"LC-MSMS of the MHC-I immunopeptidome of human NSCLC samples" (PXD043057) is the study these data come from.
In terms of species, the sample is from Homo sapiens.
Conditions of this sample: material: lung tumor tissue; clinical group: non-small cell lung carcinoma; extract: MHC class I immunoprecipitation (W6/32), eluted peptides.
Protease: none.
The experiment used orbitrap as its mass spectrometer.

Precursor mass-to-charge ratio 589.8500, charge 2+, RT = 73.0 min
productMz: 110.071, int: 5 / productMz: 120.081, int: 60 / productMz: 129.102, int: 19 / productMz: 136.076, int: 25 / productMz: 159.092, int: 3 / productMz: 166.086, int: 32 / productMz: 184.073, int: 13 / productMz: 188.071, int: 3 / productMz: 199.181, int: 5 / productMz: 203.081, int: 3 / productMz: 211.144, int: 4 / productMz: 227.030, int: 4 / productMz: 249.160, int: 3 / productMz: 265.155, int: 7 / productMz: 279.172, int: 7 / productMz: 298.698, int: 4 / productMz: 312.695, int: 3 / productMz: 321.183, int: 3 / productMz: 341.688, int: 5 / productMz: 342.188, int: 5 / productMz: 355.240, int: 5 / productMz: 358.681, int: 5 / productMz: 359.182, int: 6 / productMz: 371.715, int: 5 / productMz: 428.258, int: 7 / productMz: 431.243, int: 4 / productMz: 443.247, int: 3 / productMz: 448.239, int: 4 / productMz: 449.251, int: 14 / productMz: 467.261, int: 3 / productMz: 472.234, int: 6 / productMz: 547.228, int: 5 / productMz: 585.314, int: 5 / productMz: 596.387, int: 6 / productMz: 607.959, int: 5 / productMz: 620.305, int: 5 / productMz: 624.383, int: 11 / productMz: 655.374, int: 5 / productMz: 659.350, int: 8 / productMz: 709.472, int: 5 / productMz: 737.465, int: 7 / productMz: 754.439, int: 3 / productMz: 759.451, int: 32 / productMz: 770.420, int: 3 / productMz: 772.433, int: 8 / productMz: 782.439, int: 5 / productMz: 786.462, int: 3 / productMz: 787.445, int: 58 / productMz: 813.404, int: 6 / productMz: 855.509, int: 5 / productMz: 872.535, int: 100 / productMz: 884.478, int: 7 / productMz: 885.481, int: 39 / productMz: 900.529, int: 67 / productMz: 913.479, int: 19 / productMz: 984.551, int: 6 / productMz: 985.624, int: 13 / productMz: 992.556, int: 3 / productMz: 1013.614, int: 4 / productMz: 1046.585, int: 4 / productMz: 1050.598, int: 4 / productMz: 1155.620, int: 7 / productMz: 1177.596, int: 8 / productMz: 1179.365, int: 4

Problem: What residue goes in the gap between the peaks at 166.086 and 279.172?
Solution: Delta = 113.086; match: leucine or isoleucine (L/I) (residue mass 113.084).

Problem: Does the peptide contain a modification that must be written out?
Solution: No modifications to list.

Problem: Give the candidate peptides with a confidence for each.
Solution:
1) KPRELYLLF (confidence 99%)

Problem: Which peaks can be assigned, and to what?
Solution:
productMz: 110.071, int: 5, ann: ? / productMz: 120.081, int: 60, ann: Imm-F / productMz: 129.102, int: 19, ann: ? / productMz: 136.076, int: 25, ann: Imm-Y / productMz: 159.092, int: 3, ann: ? / productMz: 166.086, int: 32, ann: y1 / productMz: 184.073, int: 13, ann: ? / productMz: 188.071, int: 3, ann: ? / productMz: 199.181, int: 5, ann: ? / productMz: 203.081, int: 3, ann: ? / productMz: 211.144, int: 4, ann: ? / productMz: 227.030, int: 4, ann: ? / productMz: 249.160, int: 3, ann: ? / productMz: 265.155, int: 7, ann: ? / productMz: 279.172, int: 7, ann: y2 / productMz: 298.698, int: 4, ann: ? / productMz: 312.695, int: 3, ann: b5^2 / productMz: 321.183, int: 3, ann: ? / productMz: 341.688, int: 5, ann: ? / productMz: 342.188, int: 5, ann: ? / productMz: 355.240, int: 5, ann: ? / productMz: 358.681, int: 5, ann: ? / productMz: 359.182, int: 6, ann: ? / productMz: 371.715, int: 5, ann: ? / productMz: 428.258, int: 7, ann: ? / productMz: 431.243, int: 4, ann: ? / productMz: 443.247, int: 3, ann: ? / productMz: 448.239, int: 4, ann: ? / productMz: 449.251, int: 14, ann: ? / productMz: 467.261, int: 3, ann: ? / productMz: 472.234, int: 6, ann: ? / productMz: 547.228, int: 5, ann: ? / productMz: 585.314, int: 5, ann: ? / productMz: 596.387, int: 6, ann: a5 / productMz: 607.959, int: 5, ann: ? / productMz: 620.305, int: 5, ann: ? / productMz: 624.383, int: 11, ann: b5 / productMz: 655.374, int: 5, ann: ? / productMz: 659.350, int: 8, ann: PRELY internal / productMz: 709.472, int: 5, ann: ? / productMz: 737.465, int: 7, ann: ? / productMz: 754.439, int: 3, ann: ? / productMz: 759.451, int: 32, ann: a6 / productMz: 770.420, int: 3, ann: b6-NH3 / productMz: 772.433, int: 8, ann: PRELYL internal / productMz: 782.439, int: 5, ann: ? / productMz: 786.462, int: 3, ann: ? / productMz: 787.445, int: 58, ann: b6 / productMz: 813.404, int: 6, ann: ? / productMz: 855.509, int: 5, ann: ? / productMz: 872.535, int: 100, ann: a7 / productMz: 884.478, int: 7, ann: ? / productMz: 885.481, int: 39, ann: ? / productMz: 900.529, int: 67, ann: b7 / productMz: 913.479, int: 19, ann: ? / productMz: 984.551, int: 6, ann: ? / productMz: 985.624, int: 13, ann: a8 / productMz: 992.556, int: 3, ann: ? / productMz: 1013.614, int: 4, ann: b8 / productMz: 1046.585, int: 4, ann: ? / productMz: 1050.598, int: 4, ann: y8 / productMz: 1155.620, int: 7, ann: ? / productMz: 1177.596, int: 8, ann: ? / productMz: 1179.365, int: 4, ann: ?

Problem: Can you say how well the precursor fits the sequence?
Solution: Calc. m/z 589.8502, error -0.4 ppm.

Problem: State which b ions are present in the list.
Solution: b5, b6, b7 and b8.

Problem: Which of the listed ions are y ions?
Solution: y1, y2 and y8.